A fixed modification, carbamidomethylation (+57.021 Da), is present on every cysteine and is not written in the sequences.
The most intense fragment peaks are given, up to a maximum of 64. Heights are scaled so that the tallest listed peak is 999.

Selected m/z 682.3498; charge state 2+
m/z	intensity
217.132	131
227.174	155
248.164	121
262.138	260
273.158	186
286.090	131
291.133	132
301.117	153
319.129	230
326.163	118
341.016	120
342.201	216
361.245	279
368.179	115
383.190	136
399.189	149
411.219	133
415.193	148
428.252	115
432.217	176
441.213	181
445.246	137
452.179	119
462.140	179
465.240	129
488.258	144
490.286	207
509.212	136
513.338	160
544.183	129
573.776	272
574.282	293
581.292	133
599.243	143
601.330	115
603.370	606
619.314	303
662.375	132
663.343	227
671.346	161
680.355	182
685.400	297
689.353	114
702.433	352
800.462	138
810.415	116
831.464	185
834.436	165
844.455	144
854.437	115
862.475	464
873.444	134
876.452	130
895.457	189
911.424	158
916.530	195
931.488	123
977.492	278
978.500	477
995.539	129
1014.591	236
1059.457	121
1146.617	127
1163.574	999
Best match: TVWDCVIELTK 99%
Modified residues: only the fixed ones; Calculated monoisotopic mass: 1362.6853 Da; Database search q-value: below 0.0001
Ions assigned:
217.132	131	?
227.174	155	?
248.164	121	y2
262.138	260	?
273.158	186	?
286.090	131	?
291.133	132	?
301.117	153	?
319.129	230	?
326.163	118	?
341.016	120	?
342.201	216	int VIE
361.245	279	y3
368.179	115	?
383.190	136	?
399.189	149	?
411.219	133	?
415.193	148	?
428.252	115	?
432.217	176	?
441.213	181	?
445.246	137	?
452.179	119	?
462.140	179	int WDC
465.240	129	?
488.258	144	?
490.286	207	y4
509.212	136	?
513.338	160	?
544.183	129	?
573.776	272	y9-17^2+
574.282	293	y9-17^2+ M+1
581.292	133	?
599.243	143	?
601.330	115	?
603.370	606	y5
619.314	303	?
662.375	132	?
663.343	227	?
671.346	161	?
680.355	182	?
685.400	297	y6-17
689.353	114	?
702.433	352	y6
800.462	138	?
810.415	116	?
831.464	185	?
834.436	165	?
844.455	144	y7-18
854.437	115	?
862.475	464	y7
873.444	134	?
876.452	130	?
895.457	189	?
911.424	158	?
916.530	195	?
931.488	123	?
977.492	278	y8
978.500	477	?
995.539	129	?
1014.591	236	?
1059.457	121	?
1146.617	127	?
1163.574	999	y9

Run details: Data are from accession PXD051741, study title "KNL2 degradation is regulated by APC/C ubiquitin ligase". Sample source (organism): Arabidopsis thaliana. The sample: extract: IgG bead affinity purification, in-gel tryptic digest. enzyme=trypsin. Data acquired on maXis.